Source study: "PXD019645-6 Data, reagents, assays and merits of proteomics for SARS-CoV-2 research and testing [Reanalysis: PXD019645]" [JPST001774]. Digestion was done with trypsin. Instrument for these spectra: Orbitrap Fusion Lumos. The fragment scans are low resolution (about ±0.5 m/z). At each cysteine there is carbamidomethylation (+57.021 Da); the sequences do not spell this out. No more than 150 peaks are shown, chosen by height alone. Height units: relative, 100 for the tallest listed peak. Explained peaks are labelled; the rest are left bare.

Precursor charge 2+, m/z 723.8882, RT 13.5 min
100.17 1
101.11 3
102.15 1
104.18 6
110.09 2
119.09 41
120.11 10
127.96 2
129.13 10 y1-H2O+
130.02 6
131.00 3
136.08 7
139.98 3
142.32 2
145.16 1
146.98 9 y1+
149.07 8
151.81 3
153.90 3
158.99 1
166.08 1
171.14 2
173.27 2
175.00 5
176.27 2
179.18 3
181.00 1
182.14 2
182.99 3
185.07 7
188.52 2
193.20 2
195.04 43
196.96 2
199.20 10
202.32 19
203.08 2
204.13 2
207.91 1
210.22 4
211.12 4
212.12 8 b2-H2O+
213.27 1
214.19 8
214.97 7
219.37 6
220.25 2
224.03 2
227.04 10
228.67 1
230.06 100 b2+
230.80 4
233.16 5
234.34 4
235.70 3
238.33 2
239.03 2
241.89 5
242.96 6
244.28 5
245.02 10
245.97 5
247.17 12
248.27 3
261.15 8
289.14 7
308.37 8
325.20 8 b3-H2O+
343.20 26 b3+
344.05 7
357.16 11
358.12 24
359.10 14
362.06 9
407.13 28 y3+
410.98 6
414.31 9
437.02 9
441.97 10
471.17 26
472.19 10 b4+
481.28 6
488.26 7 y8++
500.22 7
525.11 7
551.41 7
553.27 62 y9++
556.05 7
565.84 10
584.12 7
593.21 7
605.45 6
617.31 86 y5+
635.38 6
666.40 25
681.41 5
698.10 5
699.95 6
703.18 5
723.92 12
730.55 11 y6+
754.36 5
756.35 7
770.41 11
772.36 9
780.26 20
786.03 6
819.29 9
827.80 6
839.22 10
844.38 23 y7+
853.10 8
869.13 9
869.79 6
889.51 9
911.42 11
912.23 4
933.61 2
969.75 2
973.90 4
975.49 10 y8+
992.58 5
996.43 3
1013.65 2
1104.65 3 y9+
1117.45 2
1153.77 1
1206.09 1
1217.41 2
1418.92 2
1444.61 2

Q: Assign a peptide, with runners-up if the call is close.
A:
#1 TQLEMNLPLM[+15.9949]IK (secure, 99%)

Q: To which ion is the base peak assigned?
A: The m/z 230.06 peak is b2+, meaning the first 2 residues (TQ), charge 1+.

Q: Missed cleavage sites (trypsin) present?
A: Missed sites: 0.

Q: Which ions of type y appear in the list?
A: y1, y3, y5, y6, y7, y8 and y9.